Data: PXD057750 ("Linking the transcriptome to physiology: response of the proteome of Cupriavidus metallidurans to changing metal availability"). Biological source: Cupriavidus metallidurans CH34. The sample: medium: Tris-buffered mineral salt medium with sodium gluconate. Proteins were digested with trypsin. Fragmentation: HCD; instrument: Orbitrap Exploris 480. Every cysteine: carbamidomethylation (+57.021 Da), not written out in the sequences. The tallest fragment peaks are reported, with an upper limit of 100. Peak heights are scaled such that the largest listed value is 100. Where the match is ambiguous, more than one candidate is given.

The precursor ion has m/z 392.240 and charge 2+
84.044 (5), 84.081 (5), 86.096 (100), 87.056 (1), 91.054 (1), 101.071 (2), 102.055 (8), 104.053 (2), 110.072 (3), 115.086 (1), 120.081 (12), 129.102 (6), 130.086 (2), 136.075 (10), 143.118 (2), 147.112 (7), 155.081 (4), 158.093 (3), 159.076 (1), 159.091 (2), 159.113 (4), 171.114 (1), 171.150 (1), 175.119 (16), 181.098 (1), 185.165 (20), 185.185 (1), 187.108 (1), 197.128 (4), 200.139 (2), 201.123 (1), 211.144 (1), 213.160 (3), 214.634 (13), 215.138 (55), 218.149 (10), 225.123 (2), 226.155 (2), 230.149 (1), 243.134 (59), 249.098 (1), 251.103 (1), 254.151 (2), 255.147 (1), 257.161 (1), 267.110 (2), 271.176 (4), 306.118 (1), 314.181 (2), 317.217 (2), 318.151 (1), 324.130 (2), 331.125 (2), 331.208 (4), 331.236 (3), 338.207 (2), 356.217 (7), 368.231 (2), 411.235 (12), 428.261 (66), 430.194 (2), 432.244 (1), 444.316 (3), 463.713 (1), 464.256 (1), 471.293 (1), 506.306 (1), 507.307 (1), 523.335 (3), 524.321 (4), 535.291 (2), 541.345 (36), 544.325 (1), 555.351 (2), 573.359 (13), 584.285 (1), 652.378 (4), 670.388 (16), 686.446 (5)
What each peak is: 175.119 y1; 331.208 y3; 428.261 y4; 214.634 y4++; 541.345 y5; 271.176 y5++; 670.388 y6; 243.134 b2; 356.217 b3; 158.093 y1-NH3; 257.161 y2-NH3; 314.181 y3-NH3; 411.235 y4-NH3; 524.321 y5-NH3; 652.378 y6-H2O; 225.123 b2-H2O; 338.207 b3-H2O; 215.138 a2; 155.081 int PG; 211.144 int LP; 254.151 int PGV; 84.044 Imm-E-H2O; 86.096 Imm-L/I; 102.055 Imm-E
Assignment: LELPGVR, confident
Mods: none
Elemental formula: C35H62N10O10
Calculated mass: 782.4650 Da
Bonds covered: 5 of 6
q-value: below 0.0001
Protein: Pirin family protein (Rmet_0273, Q1LRR7)
Position in protein: 147-153
Taxon: Cupriavidus metallidurans